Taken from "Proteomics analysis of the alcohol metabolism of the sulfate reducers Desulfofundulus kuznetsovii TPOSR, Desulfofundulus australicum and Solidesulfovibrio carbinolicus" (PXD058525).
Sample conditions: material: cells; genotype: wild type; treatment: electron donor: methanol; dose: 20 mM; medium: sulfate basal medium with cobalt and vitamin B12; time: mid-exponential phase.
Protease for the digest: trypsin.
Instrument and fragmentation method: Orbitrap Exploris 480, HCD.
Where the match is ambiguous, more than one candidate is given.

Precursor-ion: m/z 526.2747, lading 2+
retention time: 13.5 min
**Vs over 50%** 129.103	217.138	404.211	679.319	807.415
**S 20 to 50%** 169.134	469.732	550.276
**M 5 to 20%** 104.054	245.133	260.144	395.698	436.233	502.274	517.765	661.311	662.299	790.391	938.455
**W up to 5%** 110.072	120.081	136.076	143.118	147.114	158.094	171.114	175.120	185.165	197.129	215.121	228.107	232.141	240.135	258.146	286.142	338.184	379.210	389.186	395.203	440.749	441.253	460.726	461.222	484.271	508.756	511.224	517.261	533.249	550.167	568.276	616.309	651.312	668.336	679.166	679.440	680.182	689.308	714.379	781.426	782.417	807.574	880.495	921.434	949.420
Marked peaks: imm. M 104.054 | imm. F 120.081 | y1-NH3 158.094 | y1 175.120 | a2 217.138 | y2 232.141 | internal KE-H2O 240.135 | b2 245.133 | internal KE 258.146 | internal MK 260.144 | y3 379.210 | internal MKE 389.186 | y7-H2O 2+ 395.203 | y7-NH3 2+ 395.698 | y7 2+ 404.211 | y4 436.233 | y8-H2O 2+ 460.726 | y8-NH3 2+ 461.222 | y8 2+ 469.732 | b4 502.274 | precursor-NH3 2+ 517.765 | y5-NH3 533.249 | y5 550.276 | y6-H2O 661.311 | y6-NH3 662.299 | y6 679.319 | y7-NH3 790.391 | y7 807.415 | y8-NH3 921.434 | y8 938.455
Proposed sequence: LMKENGFGR
Confidence: very strong
Modifications: none
Chemical formula: C45H74N14O13S
Theoretical neutral mass: 1050.5280 Da
Share of listed intensity explained: 75%
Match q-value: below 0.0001
From protein: CBS domain-containing protein (C3Y92_01935, A0A4P6HHV2)
Stretches of unproven order: none